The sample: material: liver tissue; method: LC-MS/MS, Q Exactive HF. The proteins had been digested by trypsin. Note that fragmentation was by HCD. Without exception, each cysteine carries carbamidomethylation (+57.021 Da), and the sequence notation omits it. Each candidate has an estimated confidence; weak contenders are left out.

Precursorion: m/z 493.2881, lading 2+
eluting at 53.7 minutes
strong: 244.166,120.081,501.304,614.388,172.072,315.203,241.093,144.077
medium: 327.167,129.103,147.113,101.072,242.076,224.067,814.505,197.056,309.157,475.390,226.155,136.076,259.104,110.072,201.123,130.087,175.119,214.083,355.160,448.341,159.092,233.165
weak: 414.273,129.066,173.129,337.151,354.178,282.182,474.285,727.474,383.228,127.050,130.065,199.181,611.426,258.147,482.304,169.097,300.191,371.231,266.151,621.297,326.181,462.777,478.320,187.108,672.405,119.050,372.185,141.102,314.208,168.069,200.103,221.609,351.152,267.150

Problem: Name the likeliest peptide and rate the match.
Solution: [+43.0058]-QSLLSVAPK
Confidence: 99%

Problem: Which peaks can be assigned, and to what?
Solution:
- y2, 244.17
- y5, 501.30
- y6, 614.39
- b1, 172.07
- y3, 315.20
- b2-H2O, 241.09
- a1, 144.08
- y1-H2O, 129.10
- y1, 147.11
- immonium Q, 101.07
- b2-NH3, 242.08
- y8, 814.51
- y2-H2O, 226.16
- b2, 259.10
- internal SL, 201.12
- y1-NH3, 130.09
- b3-NH3, 355.16
- y4, 414.27
- internal SL-CO, 173.13
- b3-H2O, 354.18
- internal LSV-H2O, 282.18
- y7, 727.47
- internal SVA, 258.15
- internal AP, 169.10
- internal LSV, 300.19
- internal LSVA, 371.23
- internal SV, 187.11
- b3, 372.19
- internal AP-CO, 141.10
- internal SLL, 314.21